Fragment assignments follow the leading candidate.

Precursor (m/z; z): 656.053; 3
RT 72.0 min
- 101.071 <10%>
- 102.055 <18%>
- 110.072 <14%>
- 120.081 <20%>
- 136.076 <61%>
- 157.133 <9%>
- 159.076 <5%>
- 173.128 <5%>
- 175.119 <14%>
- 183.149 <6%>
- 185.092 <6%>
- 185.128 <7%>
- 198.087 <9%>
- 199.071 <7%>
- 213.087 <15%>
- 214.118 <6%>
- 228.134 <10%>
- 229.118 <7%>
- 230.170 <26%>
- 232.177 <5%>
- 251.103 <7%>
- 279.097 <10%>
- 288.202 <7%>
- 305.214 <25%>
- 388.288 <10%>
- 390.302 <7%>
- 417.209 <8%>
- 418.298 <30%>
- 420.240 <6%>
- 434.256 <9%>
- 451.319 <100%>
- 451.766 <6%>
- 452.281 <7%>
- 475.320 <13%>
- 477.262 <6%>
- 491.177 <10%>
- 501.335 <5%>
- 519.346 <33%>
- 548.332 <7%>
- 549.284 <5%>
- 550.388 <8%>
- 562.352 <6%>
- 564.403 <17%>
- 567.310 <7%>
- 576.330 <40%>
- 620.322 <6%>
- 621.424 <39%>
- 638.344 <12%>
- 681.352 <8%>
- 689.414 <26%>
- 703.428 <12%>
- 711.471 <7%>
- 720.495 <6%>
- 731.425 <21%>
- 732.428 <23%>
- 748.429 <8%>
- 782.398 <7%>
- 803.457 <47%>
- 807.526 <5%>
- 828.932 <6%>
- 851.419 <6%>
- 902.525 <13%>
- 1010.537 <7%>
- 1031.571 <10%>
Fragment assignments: 451.319 [y1]; 564.403 [y2]; 621.424 [y3]; 720.495 [y4]; 807.526 [y5]; 420.240 [b1]; 477.262 [b2]; 576.330 [b3]; 689.414 [b4]; 803.457 [b5]; 902.525 [b6]; 1031.571 [b7]; 548.332 [a3]; 101.071 [imm(Q)]; 102.055 [imm(E)]; 305.214 [whole tag]
Proposed sequence: (+304.21)-DGVLNVEQSVGIK(+304.21)
Conf.: almost certain, 99%
Modifications: a TMTpro tag on the N-terminus and a TMTpro tag on K13
Chemical formula: C74[13C]14H150N18[15N]4O27
Monoisotopic mass: 1965.1392 Da
Intensity explained: 41%
Bonds covered: 12 of 12
Residues the ladder does not order: none

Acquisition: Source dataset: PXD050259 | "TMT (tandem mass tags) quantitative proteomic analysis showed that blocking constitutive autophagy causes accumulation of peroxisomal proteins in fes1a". This one is from Arabidopsis thaliana. The sample: material: seedlings; medium: MS solid medium. Proteins were proteolysed with trypsin. How were the spectra acquired? On Q Exactive HF, using HCD.